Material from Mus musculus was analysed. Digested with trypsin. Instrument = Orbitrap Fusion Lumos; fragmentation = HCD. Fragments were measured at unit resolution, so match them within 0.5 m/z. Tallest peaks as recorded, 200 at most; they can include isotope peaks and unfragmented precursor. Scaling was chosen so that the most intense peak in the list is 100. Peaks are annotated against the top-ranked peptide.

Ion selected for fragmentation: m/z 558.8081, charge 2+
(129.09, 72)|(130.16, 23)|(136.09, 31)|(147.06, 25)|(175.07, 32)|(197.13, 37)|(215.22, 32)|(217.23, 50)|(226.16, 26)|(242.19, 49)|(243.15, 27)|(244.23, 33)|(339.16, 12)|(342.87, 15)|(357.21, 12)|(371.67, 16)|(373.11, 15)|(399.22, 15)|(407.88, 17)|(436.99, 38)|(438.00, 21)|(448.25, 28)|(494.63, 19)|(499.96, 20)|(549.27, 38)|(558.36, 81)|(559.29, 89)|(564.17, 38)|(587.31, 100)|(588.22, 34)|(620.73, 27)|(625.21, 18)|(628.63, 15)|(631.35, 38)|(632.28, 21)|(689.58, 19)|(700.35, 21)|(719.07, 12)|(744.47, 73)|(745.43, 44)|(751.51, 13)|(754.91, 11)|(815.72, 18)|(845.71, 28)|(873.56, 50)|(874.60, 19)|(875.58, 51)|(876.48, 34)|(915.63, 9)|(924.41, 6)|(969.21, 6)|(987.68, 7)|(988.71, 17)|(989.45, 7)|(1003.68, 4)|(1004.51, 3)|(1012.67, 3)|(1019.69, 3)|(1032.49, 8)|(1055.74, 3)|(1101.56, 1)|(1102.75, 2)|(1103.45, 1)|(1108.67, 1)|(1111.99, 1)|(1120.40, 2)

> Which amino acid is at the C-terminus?
Lysine (K)

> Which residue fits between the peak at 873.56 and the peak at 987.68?
The gap amounts to 114.12; the matching residue is asparagine (N) at residue mass 114.04.

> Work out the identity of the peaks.
mz,ion
147.06,y1
357.21,y3
873.56,y7
987.68,y8
494.63,y8^2
129.09,y1-18
339.16,y3-18
226.16,b2-18 or y2-18
244.23,y2 or b2
874.60,y7 M+1

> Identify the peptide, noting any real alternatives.
  ENQLKM[Oxidation]LPK (0.90)

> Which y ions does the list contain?
y1, y3, y7 and y8.

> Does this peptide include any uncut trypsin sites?
1, namely after K5.

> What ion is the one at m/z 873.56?
The peak at m/z 873.56 is assigned to y7, which represents the last 7 residues (QLKMLPK), charge 1+.